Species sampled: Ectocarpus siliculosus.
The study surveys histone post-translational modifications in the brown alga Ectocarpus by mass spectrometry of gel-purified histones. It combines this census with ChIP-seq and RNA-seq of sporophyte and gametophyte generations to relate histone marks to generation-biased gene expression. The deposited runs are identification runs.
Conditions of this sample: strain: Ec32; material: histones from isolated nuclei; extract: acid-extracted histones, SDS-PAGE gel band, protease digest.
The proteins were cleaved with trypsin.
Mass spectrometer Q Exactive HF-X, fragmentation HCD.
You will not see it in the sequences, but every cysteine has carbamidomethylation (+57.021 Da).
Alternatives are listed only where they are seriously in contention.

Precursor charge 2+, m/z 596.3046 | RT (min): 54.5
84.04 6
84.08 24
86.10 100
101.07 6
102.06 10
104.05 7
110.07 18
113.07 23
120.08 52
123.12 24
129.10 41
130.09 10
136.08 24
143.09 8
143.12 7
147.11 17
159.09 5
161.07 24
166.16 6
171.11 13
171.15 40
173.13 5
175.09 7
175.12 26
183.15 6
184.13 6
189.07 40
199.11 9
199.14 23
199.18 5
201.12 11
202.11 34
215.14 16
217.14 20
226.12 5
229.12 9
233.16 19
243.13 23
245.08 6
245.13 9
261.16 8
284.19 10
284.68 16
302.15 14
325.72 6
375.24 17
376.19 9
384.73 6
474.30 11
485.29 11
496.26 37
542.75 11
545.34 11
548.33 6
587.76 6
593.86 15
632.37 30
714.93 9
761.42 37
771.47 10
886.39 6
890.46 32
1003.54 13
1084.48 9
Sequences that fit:
- GMLEESAVSLR	very strong
Elemental formula: C49H86N14O18S
Error: -1.6 ppm
Matched intensity: 35%
Cleavages seen: 8 of 10
Protein match: SH3 domain-containing protein (Esi_0131_0026, D8LEH1)
Organism: Ectocarpus siliculosus
Observed mass: 1190.595 Da
Residues the ladder does not order: G1-M2, S9-L10
Annotation:
175.12: y1 +R
375.24: y3 +SL
474.30: y4 +V
545.34: y5 +A
632.37: y6 +S
761.42: y7 +E
890.46: y8 +E
1003.54: y9 +L
189.07: b2 +GM
302.15: b3 +L
161.07: a2
84.04: immonium E-H2O
86.10: immonium L/I
102.06: immonium E
104.05: immonium M